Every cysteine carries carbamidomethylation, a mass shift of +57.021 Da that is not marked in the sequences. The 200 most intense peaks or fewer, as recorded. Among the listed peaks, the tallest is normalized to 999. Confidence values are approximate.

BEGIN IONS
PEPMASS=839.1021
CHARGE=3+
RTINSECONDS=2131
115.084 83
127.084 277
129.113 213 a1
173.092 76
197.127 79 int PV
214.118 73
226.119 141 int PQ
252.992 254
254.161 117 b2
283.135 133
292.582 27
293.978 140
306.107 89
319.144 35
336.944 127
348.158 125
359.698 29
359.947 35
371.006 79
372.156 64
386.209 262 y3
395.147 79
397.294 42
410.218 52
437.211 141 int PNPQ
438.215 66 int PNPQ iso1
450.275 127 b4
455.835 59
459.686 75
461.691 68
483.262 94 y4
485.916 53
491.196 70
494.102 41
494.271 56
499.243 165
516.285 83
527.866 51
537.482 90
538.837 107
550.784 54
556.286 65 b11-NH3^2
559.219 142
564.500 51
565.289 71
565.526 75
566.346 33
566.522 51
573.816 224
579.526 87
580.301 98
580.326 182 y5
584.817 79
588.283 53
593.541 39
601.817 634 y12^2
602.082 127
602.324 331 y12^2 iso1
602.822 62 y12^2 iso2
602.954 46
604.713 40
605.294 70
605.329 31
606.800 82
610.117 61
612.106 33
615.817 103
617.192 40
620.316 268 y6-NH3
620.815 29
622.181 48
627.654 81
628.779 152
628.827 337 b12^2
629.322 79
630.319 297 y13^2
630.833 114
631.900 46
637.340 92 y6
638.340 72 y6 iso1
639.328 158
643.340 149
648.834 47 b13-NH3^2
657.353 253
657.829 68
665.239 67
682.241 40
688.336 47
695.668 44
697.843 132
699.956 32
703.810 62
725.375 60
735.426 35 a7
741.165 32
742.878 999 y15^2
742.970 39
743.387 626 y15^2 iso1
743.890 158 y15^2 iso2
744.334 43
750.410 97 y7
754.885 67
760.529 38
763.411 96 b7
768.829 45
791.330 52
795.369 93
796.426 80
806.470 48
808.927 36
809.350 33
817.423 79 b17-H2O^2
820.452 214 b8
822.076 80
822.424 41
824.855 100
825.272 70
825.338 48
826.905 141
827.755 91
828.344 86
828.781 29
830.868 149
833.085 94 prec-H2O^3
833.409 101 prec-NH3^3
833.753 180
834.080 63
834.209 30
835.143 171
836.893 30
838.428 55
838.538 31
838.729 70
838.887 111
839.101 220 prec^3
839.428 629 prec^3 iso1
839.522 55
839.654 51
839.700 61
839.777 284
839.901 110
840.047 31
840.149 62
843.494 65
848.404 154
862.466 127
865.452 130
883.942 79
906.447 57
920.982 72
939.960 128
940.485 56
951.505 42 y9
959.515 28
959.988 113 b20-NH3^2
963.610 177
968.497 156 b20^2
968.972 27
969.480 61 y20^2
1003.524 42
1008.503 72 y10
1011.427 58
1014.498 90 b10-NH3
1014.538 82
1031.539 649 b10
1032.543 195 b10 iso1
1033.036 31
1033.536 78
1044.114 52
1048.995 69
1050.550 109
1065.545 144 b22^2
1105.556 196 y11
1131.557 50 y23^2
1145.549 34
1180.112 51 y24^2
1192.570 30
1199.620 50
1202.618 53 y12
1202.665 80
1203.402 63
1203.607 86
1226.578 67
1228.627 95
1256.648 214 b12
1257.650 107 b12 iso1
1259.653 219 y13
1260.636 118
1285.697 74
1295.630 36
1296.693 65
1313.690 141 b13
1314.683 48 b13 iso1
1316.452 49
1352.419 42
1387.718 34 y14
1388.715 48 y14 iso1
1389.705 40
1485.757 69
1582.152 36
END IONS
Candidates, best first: {"RPPVQNAGPNPQGPPGSNIGPPPNR": 0.99}
Modifications: none
Chemical formula: C108H171N37O33
Calculated monoisotopic mass: 2514.2840 Da
Bonds covered: 18 of 24
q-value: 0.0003
Protein match: MORF/ORRM1/DAG-like MORF domain-containing protein (L484_018677, W9S797)
Measured neutral mass: 2514.284 Da
Stretches of unproven order: P3-V4, N6-A7, P9-N10, S17-N18, P23-R25

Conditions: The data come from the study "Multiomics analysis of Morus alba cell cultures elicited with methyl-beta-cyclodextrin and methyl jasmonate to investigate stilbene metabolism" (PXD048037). Organism(s): Morus alba. Recorded for this sample: material: suspension culture cells; extract: total protein, phenol extraction, tryptic digest. Digestion protease: trypsin. Spectra were recorded on 6550 iFunnel Q-TOF LC/MS using CID fragmentation.